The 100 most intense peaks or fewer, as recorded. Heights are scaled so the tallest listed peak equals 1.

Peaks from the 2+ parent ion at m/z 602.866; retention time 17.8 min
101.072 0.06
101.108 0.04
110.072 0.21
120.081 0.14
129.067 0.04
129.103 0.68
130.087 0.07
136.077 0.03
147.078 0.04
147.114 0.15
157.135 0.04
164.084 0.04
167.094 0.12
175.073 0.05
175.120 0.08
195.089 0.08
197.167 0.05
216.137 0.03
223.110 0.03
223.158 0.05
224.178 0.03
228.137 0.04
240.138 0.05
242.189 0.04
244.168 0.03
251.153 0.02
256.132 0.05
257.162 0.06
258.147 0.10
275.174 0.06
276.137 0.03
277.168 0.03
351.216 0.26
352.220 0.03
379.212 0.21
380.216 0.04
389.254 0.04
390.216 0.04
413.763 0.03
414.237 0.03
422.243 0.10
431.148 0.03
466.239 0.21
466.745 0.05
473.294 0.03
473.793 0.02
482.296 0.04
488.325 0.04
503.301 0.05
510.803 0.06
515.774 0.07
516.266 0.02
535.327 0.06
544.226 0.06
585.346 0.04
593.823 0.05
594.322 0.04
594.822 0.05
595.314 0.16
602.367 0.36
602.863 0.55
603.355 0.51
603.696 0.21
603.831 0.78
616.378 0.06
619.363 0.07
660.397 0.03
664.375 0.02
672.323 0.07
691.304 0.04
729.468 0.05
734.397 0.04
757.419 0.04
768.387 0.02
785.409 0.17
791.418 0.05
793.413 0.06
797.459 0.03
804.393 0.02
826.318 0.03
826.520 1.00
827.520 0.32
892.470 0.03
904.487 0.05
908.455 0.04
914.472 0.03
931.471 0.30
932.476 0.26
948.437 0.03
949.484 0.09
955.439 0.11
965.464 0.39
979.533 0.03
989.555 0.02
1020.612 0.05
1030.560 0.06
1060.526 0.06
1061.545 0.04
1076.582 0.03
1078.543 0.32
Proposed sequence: ALGHPILLGASR - 99%
Chemical formula: C54H93N17O14; Matched intensity: 29%; Protein match: Dihydropteroate synthase (DEACI_0549, A0A8S0Y1S9); Protein's organism: Acididesulfobacillus acetoxydans; Order not shown by the fragments: A1-L2, G9-S11
Assigned peaks: Imm-H (110.072), a2 (157.135), y1 (175.120), a4 (351.216), a4 M+1 (352.220), b4 (379.212), b4 M+1 (380.216), y4 (390.216), y8(2+) (413.763), y9-18(2+) (473.294), y9-18(2+) M+1 (473.793), y9(2+) (482.296), y5 (503.301), y10(2+) (510.803), p(2+) (602.863), y6 (616.378), y7 (729.468), y8 (826.520), y8 M+1 (827.520), y10 (1020.612)
Likely co-fragmented peptide: KLGDEELFQK (2+, m/z 603.83): y1 (147.114), b2 (242.189), y2 (275.174), b4 (414.237), y3 (422.243), y4 (535.327), y5 (664.375), b6 (672.323), b7 (785.409), y6 (793.413), b8 (932.476), y8 (965.464), y9 (1078.543)

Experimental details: Sampled organism(s): Acididesulfobacillus acetoxydans. Proteins were cut into peptides with trypsin. The fragmentation method was HCD, and the measurements were made on Orbitrap Exploris 480.